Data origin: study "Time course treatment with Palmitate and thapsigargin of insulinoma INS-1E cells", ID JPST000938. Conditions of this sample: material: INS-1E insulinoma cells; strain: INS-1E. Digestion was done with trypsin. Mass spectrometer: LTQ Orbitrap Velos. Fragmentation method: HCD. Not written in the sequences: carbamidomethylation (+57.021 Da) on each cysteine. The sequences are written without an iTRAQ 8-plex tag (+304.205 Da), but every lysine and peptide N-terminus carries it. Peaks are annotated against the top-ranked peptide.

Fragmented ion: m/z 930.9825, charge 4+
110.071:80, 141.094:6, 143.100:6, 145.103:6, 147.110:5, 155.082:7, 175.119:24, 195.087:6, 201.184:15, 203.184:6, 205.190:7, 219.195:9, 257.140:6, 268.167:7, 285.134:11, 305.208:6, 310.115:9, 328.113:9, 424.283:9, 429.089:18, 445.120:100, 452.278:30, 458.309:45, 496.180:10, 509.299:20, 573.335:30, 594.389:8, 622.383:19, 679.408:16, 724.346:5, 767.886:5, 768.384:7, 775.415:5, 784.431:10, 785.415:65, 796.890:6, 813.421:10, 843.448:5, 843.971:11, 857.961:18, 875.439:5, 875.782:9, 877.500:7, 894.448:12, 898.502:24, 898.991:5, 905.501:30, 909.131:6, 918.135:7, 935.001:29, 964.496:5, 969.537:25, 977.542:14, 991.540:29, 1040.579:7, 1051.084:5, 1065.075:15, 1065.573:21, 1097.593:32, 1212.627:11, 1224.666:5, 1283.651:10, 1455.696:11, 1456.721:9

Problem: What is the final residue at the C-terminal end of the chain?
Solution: The residue is arginine (R).

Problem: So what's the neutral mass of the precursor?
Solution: Using (m/z − 1.00728) × 4, the mass is 3719.901 Da.

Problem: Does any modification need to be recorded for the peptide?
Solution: No.

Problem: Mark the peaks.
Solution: imm. H = 110.071, y7 = 785.415, y4 = 458.309, y11 = 1097.593, b1 = 452.278, y5 = 573.335, b6 = 905.501, b15 2+ = 935.001, b16 2+ = 991.540, y9 = 969.537, y1 = 175.119, y8 = 898.502, b17 2+ isotope = 1065.573, b2 = 509.299, b3 = 622.383, b13 2+ = 857.961, b4 = 679.408, b17 2+ = 1065.075, b23 3+ = 894.448, y15 = 1455.696, internal FH = 285.134, y12 = 1212.627, y13 = 1283.651, b12 2+ = 784.431, b20 3+ = 813.421, internal HGD = 310.115, y15 isotope = 1456.721, a1 = 424.283, b22 3+ isotope = 875.782, internal PDD = 328.113, a3 = 594.389, internal GP = 155.082, y7-NH3 = 768.384, b24 3+ = 918.135, y10 = 1040.579, a6 = 877.500, internal LGP = 268.167, internal HG = 195.087, y16 2+ = 796.890, intact tag = 305.208, internal FH-CO = 257.140, b12-H2O 2+ = 775.415, b22 3+ = 875.439

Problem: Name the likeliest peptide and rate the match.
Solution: FGLGPEPPRQPSFPGLFHGDADGAALPDDVALR (99%)

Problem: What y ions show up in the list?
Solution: y1, y4, y5, y7, y8, y9, y10, y11, y12, y13, y15 and y16.

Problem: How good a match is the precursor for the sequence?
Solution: Using the theoretical m/z of 930.9824, one obtains an error of +0.2 ppm.